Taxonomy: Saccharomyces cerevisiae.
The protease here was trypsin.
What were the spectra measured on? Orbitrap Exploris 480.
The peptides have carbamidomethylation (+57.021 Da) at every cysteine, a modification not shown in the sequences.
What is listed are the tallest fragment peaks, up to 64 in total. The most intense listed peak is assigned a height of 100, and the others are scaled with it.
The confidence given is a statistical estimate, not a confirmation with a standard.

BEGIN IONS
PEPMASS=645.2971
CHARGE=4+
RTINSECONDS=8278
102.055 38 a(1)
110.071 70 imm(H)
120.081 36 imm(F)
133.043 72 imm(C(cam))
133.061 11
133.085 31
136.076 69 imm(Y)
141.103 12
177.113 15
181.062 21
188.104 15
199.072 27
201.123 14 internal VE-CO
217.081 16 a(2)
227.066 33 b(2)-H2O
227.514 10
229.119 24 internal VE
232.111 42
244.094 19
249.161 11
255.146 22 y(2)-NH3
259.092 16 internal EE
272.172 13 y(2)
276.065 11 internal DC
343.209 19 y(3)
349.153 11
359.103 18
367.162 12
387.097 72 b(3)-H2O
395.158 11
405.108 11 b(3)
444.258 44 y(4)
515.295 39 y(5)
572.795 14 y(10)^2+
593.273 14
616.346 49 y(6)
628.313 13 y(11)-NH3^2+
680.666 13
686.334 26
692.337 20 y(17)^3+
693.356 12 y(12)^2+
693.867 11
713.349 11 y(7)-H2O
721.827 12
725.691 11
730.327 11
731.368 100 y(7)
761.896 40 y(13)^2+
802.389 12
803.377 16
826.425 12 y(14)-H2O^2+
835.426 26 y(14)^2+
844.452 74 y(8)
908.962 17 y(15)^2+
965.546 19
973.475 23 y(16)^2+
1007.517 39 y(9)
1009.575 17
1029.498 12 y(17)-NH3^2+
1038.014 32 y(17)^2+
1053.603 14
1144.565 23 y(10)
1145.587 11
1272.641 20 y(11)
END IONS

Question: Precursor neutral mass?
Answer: Result 2577.159 Da; calc: (m/z − 1.00728) × 4.

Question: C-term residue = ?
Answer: Arginine, symbol R.

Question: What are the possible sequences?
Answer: EDCVEEFFHLQHYLDTATAPR
P(correct): 99%

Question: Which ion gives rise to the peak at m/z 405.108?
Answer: Identity of m/z 405.108: b(3) - the first 3 residues (EDC), charge 1+.